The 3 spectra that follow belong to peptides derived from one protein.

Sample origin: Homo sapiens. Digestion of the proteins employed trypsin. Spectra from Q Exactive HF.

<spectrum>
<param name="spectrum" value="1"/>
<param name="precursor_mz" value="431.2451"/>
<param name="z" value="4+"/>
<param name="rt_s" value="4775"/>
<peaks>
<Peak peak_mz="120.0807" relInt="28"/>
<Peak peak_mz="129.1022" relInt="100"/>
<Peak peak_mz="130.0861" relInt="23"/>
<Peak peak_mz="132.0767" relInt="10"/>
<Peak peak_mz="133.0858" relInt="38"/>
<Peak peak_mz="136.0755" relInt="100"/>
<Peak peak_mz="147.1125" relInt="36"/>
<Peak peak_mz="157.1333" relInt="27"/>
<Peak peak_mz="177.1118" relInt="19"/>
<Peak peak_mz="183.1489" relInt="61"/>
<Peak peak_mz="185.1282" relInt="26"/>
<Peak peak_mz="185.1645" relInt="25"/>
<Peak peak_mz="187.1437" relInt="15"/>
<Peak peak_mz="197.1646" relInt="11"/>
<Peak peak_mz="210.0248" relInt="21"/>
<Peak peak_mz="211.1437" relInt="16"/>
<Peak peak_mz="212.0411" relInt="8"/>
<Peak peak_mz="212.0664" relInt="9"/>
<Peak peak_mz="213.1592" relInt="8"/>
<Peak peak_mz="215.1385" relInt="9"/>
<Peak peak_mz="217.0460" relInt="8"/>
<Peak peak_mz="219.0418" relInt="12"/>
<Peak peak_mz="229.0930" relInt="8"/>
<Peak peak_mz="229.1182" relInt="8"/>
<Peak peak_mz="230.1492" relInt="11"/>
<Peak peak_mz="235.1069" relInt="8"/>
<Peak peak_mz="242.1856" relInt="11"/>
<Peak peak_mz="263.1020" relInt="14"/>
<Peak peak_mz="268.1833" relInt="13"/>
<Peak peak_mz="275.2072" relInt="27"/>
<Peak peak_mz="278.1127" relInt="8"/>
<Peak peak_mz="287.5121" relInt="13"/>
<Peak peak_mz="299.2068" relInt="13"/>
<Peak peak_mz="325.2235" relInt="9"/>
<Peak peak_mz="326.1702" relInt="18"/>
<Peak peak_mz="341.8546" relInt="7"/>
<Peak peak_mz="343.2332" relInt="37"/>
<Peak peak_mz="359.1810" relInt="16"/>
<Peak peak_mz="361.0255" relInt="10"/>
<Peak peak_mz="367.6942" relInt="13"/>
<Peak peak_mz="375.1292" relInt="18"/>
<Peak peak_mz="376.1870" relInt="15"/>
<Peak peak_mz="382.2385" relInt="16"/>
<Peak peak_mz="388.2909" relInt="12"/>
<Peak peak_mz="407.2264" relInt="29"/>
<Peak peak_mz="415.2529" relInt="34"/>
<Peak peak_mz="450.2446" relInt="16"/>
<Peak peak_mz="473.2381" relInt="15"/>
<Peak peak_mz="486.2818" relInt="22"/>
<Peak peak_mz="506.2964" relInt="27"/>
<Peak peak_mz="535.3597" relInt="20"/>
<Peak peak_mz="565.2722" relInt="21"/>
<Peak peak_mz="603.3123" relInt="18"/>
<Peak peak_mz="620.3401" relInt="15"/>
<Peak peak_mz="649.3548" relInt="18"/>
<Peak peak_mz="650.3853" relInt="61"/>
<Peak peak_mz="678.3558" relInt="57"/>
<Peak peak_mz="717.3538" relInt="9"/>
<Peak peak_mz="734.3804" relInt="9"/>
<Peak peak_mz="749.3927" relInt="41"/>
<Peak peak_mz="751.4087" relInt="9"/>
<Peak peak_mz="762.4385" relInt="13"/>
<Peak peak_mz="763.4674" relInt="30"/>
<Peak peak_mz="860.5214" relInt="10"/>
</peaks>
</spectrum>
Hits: {"KTLYNNQPIDFLKK": "99%"}
Fragment ions: 147.11 y1+ | 275.21 y2+ | 388.29 y3+ | 535.36 y4+ | 268.18 y4++ | 650.39 y5+ | 763.47 y6+ | 382.24 y6++ | 860.52 y7+ | 287.51 y7+++ | 230.15 b2+ | 343.23 b3+ | 506.30 b4+ | 620.34 b5+ | 734.38 b6+ | 367.69 b6++ | 129.10 y1-H2O+ | 130.09 y1-NH3+ | 486.28 y8-NH3++ | 325.22 b3-H2O+ | 603.31 b5-NH3+ | 717.35 b6-NH3+ | 359.18 b6-NH3++ | 183.15 PI-CO internal | 187.14 TL-CO internal | 211.14 PI internal | 215.14 TL internal | 229.09 NN internal | 229.12 ID internal | 235.11 DF-CO internal | 242.19 LK internal | 263.10 DF internal | 278.11 YN internal | 326.17 PID internal | 376.19 IDF internal | 473.24 PIDF internal | 120.08 imm F | 136.08 imm Y
Likely co-fragmented peptide: IALDFQR [z=2] - 185.13 b2+ | 450.24 y3+ | 565.27 y4+ | 678.36 y5+ | 749.39 y6+

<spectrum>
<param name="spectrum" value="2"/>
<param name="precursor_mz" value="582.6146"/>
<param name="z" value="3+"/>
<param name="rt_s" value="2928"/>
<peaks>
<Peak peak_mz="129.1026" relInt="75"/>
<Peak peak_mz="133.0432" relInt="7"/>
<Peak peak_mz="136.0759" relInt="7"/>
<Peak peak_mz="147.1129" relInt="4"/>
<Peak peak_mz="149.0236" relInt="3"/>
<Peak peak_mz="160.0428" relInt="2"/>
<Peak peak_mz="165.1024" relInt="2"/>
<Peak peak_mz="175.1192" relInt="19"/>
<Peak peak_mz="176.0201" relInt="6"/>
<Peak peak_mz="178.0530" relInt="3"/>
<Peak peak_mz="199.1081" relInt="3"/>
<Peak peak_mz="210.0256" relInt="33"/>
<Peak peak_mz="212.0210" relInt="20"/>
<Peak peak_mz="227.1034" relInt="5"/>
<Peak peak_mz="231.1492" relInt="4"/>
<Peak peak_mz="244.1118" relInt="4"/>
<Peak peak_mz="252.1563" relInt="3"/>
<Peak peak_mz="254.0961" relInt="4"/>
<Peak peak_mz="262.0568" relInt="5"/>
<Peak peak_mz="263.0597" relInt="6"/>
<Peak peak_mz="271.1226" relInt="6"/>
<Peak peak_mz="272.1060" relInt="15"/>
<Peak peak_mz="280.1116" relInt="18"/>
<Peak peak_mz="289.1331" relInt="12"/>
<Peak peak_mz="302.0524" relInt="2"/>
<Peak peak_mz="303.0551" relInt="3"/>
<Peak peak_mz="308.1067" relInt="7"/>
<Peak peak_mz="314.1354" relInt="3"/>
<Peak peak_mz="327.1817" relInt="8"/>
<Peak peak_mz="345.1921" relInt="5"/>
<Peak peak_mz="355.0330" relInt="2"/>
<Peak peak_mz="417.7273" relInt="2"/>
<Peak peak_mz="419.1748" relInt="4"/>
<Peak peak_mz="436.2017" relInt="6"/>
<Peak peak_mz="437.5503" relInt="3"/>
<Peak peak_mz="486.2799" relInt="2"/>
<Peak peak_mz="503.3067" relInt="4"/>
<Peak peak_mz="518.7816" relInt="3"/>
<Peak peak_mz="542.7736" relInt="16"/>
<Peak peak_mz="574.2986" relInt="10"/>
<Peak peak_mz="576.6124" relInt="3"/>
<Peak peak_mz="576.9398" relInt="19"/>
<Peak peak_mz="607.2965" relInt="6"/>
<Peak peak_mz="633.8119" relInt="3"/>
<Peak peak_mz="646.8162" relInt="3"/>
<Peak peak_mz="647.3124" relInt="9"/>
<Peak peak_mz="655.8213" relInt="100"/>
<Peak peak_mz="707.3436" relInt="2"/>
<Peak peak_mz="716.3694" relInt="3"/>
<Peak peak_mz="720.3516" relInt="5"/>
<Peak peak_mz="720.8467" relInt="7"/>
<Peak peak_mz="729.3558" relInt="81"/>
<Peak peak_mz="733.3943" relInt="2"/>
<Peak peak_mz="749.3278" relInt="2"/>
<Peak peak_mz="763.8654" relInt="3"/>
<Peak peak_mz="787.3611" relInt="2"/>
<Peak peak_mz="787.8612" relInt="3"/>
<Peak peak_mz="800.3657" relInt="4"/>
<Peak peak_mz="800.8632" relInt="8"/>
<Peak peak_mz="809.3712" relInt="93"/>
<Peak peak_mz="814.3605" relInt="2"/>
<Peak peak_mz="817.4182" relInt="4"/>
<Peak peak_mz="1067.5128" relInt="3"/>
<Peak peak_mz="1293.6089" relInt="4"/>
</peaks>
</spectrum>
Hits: {"KC(+57.02)FPESYTTEATRR": "99%"}
Fragment ions: 175.12 y1+ | 503.31 y4+ | 252.16 y4++ | 733.39 y6+ | 417.73 y7++ | 542.77 y9++ | 607.30 y10++ | 655.82 y11++ | 437.55 y11+++ | 729.36 y12++ | 809.37 y13++ | 289.13 b2+ | 436.20 b3+ | 749.33 b6+ | 486.28 y4-NH3+ | 716.37 y6-NH3+ | 817.42 y7-NH3+ | 1067.51 y9-NH3+ | 1293.61 y11-NH3+ | 646.82 y11-H2O++ | 647.31 y11-NH3++ | 720.35 y12-H2O++ | 720.85 y12-NH3++ | 800.37 y13-H2O++ | 800.86 y13-NH3++ | 271.12 b2-H2O+ | 272.11 b2-NH3+ | 419.17 b3-NH3+ | 576.61 precursor-H2O+++ | 576.94 precursor-NH3+++ | 199.11 PE-CO internal | 227.10 PE internal | 280.11 C(+57.02)F-CO internal | 308.11 C(+57.02)F internal | 314.14 PES internal | 133.04 imm C(cam) | 136.08 imm Y

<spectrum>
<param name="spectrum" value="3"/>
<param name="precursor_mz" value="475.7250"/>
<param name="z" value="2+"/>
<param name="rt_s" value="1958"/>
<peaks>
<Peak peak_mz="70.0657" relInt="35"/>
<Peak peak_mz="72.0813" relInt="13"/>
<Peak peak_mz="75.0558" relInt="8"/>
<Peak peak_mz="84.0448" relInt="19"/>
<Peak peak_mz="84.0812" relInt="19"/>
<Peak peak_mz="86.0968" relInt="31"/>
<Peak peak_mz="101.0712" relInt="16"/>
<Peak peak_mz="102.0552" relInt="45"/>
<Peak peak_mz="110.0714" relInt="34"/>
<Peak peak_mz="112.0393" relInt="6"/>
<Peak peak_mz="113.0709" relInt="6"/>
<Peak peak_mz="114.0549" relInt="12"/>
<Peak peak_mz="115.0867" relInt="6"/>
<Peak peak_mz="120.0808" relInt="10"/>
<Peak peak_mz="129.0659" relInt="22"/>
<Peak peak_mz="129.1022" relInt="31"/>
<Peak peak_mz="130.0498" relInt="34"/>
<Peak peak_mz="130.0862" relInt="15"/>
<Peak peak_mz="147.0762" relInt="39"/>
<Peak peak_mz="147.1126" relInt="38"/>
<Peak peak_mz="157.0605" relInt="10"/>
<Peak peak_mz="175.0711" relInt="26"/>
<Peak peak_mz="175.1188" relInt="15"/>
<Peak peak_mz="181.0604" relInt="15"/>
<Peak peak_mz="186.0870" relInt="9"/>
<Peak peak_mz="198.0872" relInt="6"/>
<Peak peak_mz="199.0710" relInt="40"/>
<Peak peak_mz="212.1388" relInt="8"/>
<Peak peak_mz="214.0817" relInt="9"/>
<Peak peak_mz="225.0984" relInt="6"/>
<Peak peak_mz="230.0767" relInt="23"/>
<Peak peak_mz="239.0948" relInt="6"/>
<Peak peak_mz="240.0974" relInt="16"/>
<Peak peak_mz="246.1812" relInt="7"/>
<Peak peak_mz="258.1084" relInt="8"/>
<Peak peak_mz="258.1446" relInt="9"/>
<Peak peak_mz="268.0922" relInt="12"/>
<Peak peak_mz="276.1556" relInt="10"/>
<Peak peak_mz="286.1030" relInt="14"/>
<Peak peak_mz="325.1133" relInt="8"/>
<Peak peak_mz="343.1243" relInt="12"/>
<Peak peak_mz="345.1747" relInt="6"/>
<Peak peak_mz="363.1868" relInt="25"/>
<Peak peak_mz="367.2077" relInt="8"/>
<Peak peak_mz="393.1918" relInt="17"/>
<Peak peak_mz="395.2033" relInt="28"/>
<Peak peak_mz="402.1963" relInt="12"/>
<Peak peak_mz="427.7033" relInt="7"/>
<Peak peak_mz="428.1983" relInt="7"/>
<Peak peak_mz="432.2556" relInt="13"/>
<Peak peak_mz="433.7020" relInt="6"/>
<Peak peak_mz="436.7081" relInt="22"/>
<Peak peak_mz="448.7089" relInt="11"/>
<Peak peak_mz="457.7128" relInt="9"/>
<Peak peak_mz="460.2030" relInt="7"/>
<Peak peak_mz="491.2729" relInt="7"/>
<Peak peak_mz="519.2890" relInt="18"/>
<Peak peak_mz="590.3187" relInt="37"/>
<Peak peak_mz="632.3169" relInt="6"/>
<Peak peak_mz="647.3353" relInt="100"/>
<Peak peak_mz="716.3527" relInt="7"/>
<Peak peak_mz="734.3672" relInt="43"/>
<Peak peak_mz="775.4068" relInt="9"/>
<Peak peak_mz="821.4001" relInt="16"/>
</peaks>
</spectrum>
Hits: {"(+42.01)-SSSGLNSEK": "99%"}
Fragment ions: 147.11 y1+ | 276.16 y2+ | 363.19 y3+ | 590.32 y5+ | 647.34 y6+ | 734.37 y7+ | 821.40 y8+ | 130.05 b1+ | 129.10 y1-H2O+ | 130.09 y1-NH3+ | 258.14 y2-H2O+ | 345.17 y3-H2O+ | 460.20 y4-NH3+ | 716.35 y7-H2O+ | 402.20 y8-H2O++ | 199.07 b2-H2O+ | 286.10 b3-H2O+ | 343.12 b4-H2O+ | 102.06 a1+ | 147.08 SS-CO internal | 157.06 SS-H2O internal | 175.07 SS internal | 84.04 imm E-H2O | 84.08 imm K-NH3 | 86.10 imm L/I

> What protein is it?
Bleomycin hydrolase (BLMH, Q13867).

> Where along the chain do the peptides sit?
SSSGLNSEK (2-10), KCFPESYTTEATRR (163-176), KTLYNNQPIDFLKK (297-310).

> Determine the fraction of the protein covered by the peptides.
Covered residues: 37/455 (8%).